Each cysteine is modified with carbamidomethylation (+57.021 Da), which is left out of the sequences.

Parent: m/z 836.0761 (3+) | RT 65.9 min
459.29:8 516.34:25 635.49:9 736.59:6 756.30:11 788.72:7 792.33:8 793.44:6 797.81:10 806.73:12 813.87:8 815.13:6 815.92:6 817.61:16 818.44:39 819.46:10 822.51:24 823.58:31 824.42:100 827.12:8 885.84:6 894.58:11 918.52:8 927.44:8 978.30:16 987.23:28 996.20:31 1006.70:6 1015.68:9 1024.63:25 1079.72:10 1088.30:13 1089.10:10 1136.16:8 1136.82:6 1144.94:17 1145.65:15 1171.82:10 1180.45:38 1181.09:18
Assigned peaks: 635.49 is y6 | 736.59 is y7 +T | 823.58 is y8 +S | 894.58 is y9 +A | 1024.63 is y19 2+ | 1145.65 is y21 2+ +LE | 459.29 is b4 | 822.51 is b7 +NDK[Label:13C(6)] | 756.30 is b13 2+ | 885.84 is b16 2+ +TAS | 1015.68 is y19-H2O 2+ | 1136.82 is y21-H2O 2+ | 927.44 is b17-H2O 2+
Likeliest peptide: ESLENDK[Label:13C(6)]EQESDTTASTLGQIAK[Label:13C(6)] (prob. 0.90)
PTMs: a heavy SILAC label on K7 and a heavy SILAC label on K23; Elemental formula: C89[13C]12H168N28O45; Share of listed intensity explained: 26%; Bonds covered: 8 of 22; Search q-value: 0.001; Measured neutral mass: 2505.206 Da; Order not shown by the fragments: E1-S2, L3-E4, N5-K7, E8-T13, L18-K23

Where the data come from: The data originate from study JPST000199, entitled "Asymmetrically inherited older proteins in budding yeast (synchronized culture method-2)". In terms of species, the sample is from Saccharomyces cerevisiae. The proteins underwent trypsin digestion. Instrument | LTQ Orbitrap. Fragment tolerance: 0.5 m/z.